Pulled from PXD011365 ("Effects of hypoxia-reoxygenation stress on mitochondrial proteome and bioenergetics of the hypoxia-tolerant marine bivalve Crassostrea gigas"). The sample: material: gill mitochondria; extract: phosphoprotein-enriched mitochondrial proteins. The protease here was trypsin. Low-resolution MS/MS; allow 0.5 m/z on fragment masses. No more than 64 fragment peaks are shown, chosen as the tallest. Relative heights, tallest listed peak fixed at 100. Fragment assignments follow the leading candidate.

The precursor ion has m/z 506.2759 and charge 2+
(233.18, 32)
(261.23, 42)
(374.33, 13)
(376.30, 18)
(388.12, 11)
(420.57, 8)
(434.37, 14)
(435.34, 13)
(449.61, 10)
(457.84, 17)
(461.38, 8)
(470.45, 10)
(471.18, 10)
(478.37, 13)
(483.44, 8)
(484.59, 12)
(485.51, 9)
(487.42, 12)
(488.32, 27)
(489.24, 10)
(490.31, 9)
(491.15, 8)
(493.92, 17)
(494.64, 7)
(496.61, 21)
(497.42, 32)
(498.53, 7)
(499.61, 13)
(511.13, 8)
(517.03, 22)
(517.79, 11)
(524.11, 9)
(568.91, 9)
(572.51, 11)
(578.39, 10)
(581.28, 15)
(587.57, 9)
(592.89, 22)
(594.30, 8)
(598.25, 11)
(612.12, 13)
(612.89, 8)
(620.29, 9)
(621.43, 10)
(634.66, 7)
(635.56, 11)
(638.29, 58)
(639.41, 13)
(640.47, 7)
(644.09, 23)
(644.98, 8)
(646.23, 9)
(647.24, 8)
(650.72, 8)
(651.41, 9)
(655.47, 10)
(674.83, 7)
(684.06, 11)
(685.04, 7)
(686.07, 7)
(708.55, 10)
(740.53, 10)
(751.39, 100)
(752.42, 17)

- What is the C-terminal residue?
  R (arginine).

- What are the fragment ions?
  434.37 [y3]; 581.28 [y4]; 638.29 [y5]; 751.39 [y6]; 261.23 [b2]; 374.33 [b3]; 578.39 [b5]; 233.18 [a2]; 497.42 [prec-H2O++]; 639.41 [y5 M+1]; 752.42 [y6 M+1]

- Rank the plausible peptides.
  IFIGFMQR (confidence 99%)

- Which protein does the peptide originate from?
  Sorting nexin-4 (CGI_10013637, K1QVP1), residues 157 to 164 (other genes whose proteins hold it: 1).

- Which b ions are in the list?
  b2, b3 and b5.

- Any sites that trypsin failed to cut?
  Missed sites: 0.

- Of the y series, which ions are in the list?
  y3, y4, y5 and y6.